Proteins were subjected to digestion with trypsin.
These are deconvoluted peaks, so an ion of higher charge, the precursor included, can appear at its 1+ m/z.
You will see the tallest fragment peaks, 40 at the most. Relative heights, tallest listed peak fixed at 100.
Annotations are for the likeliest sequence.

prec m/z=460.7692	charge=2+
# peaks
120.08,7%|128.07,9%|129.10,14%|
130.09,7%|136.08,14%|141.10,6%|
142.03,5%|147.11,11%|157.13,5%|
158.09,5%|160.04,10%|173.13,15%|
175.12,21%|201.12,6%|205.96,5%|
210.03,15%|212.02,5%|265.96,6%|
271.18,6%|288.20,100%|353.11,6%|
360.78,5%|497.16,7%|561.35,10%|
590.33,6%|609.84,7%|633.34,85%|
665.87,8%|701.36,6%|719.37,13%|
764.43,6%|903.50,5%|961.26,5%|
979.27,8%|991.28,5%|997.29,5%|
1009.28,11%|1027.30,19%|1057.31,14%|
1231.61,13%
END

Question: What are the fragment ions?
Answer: y1 at 175.12, y2 at 288.20, y6 at 764.43, b5 at 633.34, y1-NH3 at 158.09, y2-NH3 at 271.18, immonium Y at 136.08

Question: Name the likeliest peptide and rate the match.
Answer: RYVVDLR
Estimated probability: 0.95
Next best: none close

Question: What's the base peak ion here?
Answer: m/z 288.20: y2, the last 2 residues (LR), charge 1+.

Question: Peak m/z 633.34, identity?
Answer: That peak, m/z 633.34, is b5: the first 5 residues (RYVVD), charge 1+.

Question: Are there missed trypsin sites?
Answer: Cleavage was missed after R1, for a total of 1.

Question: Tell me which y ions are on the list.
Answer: y1, y2 and y6.